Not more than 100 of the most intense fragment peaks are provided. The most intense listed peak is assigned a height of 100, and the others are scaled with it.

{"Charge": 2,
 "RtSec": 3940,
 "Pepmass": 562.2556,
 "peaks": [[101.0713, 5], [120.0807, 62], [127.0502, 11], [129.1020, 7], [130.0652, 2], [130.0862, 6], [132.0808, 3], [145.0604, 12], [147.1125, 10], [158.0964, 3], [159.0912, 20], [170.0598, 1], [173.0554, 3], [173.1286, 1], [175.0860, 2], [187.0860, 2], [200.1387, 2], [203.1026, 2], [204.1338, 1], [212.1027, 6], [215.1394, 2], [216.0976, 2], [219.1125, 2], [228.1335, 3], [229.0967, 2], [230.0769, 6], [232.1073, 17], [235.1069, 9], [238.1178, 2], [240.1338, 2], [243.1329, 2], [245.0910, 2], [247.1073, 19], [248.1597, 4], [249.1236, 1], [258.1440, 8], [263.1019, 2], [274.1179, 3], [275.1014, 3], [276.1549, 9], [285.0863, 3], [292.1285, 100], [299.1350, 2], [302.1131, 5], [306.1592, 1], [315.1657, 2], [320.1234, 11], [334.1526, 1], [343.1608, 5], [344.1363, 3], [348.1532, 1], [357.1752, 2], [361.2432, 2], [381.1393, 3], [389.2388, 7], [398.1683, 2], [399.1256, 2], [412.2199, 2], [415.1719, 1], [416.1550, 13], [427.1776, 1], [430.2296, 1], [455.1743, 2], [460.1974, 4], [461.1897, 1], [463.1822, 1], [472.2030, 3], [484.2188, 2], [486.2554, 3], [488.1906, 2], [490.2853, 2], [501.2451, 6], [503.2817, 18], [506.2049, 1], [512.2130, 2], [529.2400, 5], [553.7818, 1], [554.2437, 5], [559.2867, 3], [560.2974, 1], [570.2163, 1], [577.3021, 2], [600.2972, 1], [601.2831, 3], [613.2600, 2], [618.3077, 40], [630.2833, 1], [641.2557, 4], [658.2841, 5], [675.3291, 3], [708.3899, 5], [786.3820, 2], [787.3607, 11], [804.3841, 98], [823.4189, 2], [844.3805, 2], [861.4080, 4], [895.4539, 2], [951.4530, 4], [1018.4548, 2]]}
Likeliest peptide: [+57.0215]-DFWDNLEK
Confidence: fair, 65%
Other possibilities: D[+57.0215]FWDNLEK (speculative, 25%)
Precursor neutral mass: 1122.497 Da
Explained peaks for the leading candidate: imm. F (120.0807), y1-H2O (129.1020), y1-NH3 (130.0862), a1 (145.0604), y1 (147.1125), imm. W (159.0912), b1 (173.0554), int. NL-CO (200.1387), int. LE-CO (215.1394), int. NL (228.1335), int. DN (230.0769), int. LE (243.1329), y2-H2O (258.1440), y2 (276.1549), a2 (292.1285), b2-H2O (302.1131), int. FW-CO (306.1592), b2 (320.1234), int. FW (334.1526), int. DNL (343.1608), int. NLE (357.1752), y3 (389.2388), int. WDN (416.1550), int. DNLE (472.2030), y4-NH3 (486.2554), b3-H2O (488.1906), y4 (503.2817), b3 (506.2049), int. WDNL (529.2400), y5-H2O (600.2972), y5-NH3 (601.2831), y5 (618.3077), y6-H2O (786.3820), y6-NH3 (787.3607), y6 (804.3841), y7 (951.4530)

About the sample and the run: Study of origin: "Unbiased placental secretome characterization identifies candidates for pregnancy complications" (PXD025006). Biological source: Mus musculus. Enzymatic digestion was performed using trypsin. The mass spectrometer used for acquisition was Q Exactive.